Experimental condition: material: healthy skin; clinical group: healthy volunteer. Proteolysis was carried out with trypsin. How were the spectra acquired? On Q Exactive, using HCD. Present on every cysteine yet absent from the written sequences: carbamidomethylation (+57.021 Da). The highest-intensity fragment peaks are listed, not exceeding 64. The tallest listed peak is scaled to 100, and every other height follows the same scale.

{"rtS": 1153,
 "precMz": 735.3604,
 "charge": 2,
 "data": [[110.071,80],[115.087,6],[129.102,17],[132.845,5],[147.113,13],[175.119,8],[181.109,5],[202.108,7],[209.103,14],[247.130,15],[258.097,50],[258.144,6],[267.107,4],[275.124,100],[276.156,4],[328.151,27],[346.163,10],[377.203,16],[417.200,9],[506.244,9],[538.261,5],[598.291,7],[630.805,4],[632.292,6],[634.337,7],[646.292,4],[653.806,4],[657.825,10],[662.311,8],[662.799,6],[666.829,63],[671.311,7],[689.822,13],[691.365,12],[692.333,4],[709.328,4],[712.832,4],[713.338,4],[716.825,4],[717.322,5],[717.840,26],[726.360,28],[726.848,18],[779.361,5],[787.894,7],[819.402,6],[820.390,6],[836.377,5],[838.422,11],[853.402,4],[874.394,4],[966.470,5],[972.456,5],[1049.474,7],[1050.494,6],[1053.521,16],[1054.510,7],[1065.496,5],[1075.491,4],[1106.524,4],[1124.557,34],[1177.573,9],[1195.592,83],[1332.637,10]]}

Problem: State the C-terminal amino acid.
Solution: Lysine (K).

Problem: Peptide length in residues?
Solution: The peptide is 13 residues long.

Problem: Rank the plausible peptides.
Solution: HHAASQFGKETEK - almost certain, 99%

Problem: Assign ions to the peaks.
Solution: 275.12 [b2], 1195.59 [y11], 110.07 [immonium H], 666.83 [y12^2], 1124.56 [y10], 726.36 [p-H2O^2], 328.15 [b3-H2O], 726.85 [p-NH3^2], 129.10 [y1-H2O], 1053.52 [y9], 377.20 [y3], 247.13 [a2], 209.10 [int. HA], 147.11 [y1], 691.37 [y6], 838.42 [y7], 1332.64 [y12], 657.83 [y12-H2O^2], 346.16 [b3], 1177.57 [y11-H2O], 417.20 [b4], 506.24 [y4], 662.31 [b12^2], 634.34 [y5], 598.29 [y11^2], 258.14 [y2-H2O], 632.29 [b6], 181.11 [int. HA-CO], 836.38 [b8], 779.36 [b7], 538.26 [b10-H2O^2], 276.16 [y2], 1075.49 [b10-H2O]